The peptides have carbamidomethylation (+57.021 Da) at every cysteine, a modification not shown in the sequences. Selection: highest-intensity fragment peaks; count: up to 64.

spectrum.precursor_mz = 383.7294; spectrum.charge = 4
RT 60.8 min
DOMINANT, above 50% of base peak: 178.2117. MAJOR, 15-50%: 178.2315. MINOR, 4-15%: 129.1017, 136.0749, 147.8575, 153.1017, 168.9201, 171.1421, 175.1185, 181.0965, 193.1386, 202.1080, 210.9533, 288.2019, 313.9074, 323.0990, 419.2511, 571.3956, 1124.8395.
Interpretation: LK(gg)LEPHEGLLLR
Assignment confidence: highly likely, 90%
Calculated mass: 1530.8882 Da | Matched intensity: 14% | Bonds covered: 4 of 11 | From protein: Amino acid transporter heavy chain SLC3A2 (SLC3A2, P08195) | Protein positions: 614-625
Identified fragments: 175.1185: y(1)+; 288.2019: y(2)+; 419.2511: y(7)++; 571.3956: y(5)+

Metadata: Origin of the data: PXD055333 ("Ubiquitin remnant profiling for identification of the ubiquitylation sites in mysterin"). The origin of the sample is Homo sapiens. Sample conditions: strain: HEK293T; material: cells; extract: K-ε-GG ubiquitin remnant peptide enrichment. Enzyme used for proteolysis: trypsin. Spectra were recorded on Orbitrap Fusion Lumos using HCD fragmentation.